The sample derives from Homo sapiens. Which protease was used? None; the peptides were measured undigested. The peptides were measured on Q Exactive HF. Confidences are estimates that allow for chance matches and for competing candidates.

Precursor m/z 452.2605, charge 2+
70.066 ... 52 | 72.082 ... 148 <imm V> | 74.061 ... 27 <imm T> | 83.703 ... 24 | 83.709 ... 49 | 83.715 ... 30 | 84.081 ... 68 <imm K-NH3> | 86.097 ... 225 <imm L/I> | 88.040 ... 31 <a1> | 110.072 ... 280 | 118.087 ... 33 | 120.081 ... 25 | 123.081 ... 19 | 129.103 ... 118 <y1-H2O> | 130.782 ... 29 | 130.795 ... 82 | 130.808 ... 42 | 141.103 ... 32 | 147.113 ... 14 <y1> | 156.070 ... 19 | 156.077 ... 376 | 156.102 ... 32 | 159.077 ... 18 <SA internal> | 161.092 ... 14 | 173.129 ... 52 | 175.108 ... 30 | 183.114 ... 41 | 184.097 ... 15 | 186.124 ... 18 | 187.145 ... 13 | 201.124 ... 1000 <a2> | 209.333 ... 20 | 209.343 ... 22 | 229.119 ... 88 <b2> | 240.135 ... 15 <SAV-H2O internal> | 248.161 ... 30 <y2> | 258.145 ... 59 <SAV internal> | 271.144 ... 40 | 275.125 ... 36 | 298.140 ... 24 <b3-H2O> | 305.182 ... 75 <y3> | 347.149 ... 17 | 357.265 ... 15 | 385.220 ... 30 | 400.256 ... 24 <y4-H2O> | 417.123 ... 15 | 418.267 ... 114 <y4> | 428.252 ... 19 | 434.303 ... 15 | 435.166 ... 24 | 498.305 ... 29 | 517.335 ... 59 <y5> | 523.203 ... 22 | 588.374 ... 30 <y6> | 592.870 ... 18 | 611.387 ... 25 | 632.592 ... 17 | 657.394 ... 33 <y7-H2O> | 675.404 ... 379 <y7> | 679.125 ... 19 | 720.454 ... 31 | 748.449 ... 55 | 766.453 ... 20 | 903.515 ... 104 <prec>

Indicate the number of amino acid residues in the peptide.
It contains 9 residues.

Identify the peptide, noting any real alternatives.
DISAVLGTK
Probability: 0.99